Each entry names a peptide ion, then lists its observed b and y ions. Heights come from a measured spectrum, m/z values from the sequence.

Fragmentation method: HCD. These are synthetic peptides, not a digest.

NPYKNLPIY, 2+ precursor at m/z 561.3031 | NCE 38
182.081 999 y1
212.103 121 b2
295.165 141 y2
365.698 24 b6++
375.166 179 b3
392.218 227 y3
414.224 85 b7++
503.261 161 b4
617.304 159 b5
730.388 331 b6
747.440 49 y6
910.503 29 y7

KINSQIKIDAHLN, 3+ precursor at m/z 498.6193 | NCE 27
133.061 151 y1
242.186 54 b2
246.145 244 y2
341.680 33 y6++
356.229 17 b3
383.204 48 y3
405.727 58 y7++
406.753 24 b7++
454.241 137 y4
462.269 19 y8++
463.295 69 b8++
520.809 111 b9++
526.298 27 y9++
556.327 133 b10++
569.268 110 y5
569.814 49 y10++
571.320 113 b5
624.857 999 b11++
626.836 401 y11++
681.399 92 b12++
682.352 260 y6
683.378 529 y12++
684.404 235 b6
810.447 90 y7
812.499 36 b7

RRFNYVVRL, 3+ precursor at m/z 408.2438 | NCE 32
132.102 174 y1
157.108 132 b2++
230.643 19 b3++
287.664 129 b4++
288.203 103 y2
313.210 20 b2
369.196 276 b5++
387.271 999 y3
418.730 470 b6++
460.278 73 b3
468.264 323 b7++
486.340 613 y4
533.811 40 y8++
574.321 18 b4
649.403 220 y5
737.384 25 b5
763.446 77 y6
836.453 43 b6
910.515 56 y7

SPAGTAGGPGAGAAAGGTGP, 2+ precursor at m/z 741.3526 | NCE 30
116.071 495 y1
173.092 999 y2
185.092 58 b2
256.129 102 b3
274.140 169 y3
313.151 205 b4
331.161 55 y4
388.183 107 y5
414.198 76 b5
459.220 98 y6
485.235 97 b6
530.257 62 y7
542.257 41 b7
599.278 95 b8
601.294 12 y8
658.315 32 y9
753.353 44 b10
824.390 124 b11
881.411 128 b12
883.427 51 y12
940.448 23 y13
952.448 219 b13
997.470 30 y14
1023.485 225 b14
1094.522 144 b15
1151.544 78 b16
1208.565 67 b17
1309.613 87 b18
1366.635 33 b19

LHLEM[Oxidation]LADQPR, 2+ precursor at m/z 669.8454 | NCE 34
175.119 90 y1
251.150 999 b2
272.172 95 y2
364.234 254 b3
400.230 325 y3
493.277 51 b4
515.257 49 y4
586.294 111 y5
613.303 178 y10++
640.312 34 b5
699.378 109 y6
753.396 25 b6
846.414 61 y7
939.460 13 b8
975.456 192 y8
1088.541 253 y9

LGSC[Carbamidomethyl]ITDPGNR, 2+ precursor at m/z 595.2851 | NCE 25
171.113 51 b2
175.119 20 y1
258.145 48 b3
289.162 7 y2
330.159 3 y6++
346.183 15 y3
386.701 3 y7++
418.175 148 b4
443.236 999 y4
466.716 105 y8++
510.232 109 y9++
531.260 108 b5
538.743 35 y10++
558.263 182 y5
632.307 34 b6
659.311 599 y6
747.334 208 b7
772.395 247 y7
844.387 3 b8
901.408 2 b9
932.425 65 y8
1015.451 6 b10
1019.457 37 y9
1076.479 75 y10

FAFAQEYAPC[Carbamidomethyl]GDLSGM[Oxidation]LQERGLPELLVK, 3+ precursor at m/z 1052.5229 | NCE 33
147.113 199 y1
219.113 777 b2
246.181 244 y2
359.265 190 y3
366.181 603 b3
437.218 225 b4
472.349 212 y4
565.277 87 b5
694.320 168 b6
698.445 370 y6
843.466 47 y15++
857.383 58 b7
900.008 90 y16++
928.420 78 b8
986.033 71 y18++
1066.048 36 y19++
1114.574 999 y20++
1150.093 283 y21++
1231.625 178 y22++
1296.146 110 y23++
1394.837 39 y12

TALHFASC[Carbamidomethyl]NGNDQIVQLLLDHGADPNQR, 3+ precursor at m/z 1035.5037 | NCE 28
173.092 27 b2
175.119 55 y1
286.176 20 b3
423.235 242 b4
447.712 84 y8++
514.273 999 y4
570.303 187 b5
629.300 41 y5
641.341 146 b6
700.337 43 y6
708.802 31 b13++
728.373 63 b7
757.359 184 y7
765.344 38 b14++
888.403 32 b8
894.418 105 y8
935.449 72 b17++
1002.446 38 b9
1009.445 91 y9
1122.529 86 y10
1174.576 32 b21++
1235.613 82 y11

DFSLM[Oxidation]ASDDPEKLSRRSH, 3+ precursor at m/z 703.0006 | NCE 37
156.077 318 y1
243.109 22 y2
263.103 155 b2
350.135 133 b3
442.265 53 y7++
555.311 999 y4
555.312 999 y9++
612.826 120 y10++
670.339 41 y11++
713.855 128 y12++
749.374 226 y13++
822.892 110 y14++
879.434 20 y15++
922.950 20 y16++

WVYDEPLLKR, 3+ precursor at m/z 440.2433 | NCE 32
175.119 258 y1
208.653 14 y3++
265.195 20 y4++
286.155 82 b2
303.214 194 y2
313.721 525 y5++
378.242 62 y6++
416.298 454 y3
435.756 126 y7++
449.218 6 b3
517.287 260 y8++
529.382 260 y4
564.245 9 b4
566.822 60 y9++
626.435 999 y5
693.288 9 b5
755.477 254 y6
870.504 439 y7
1033.568 78 y8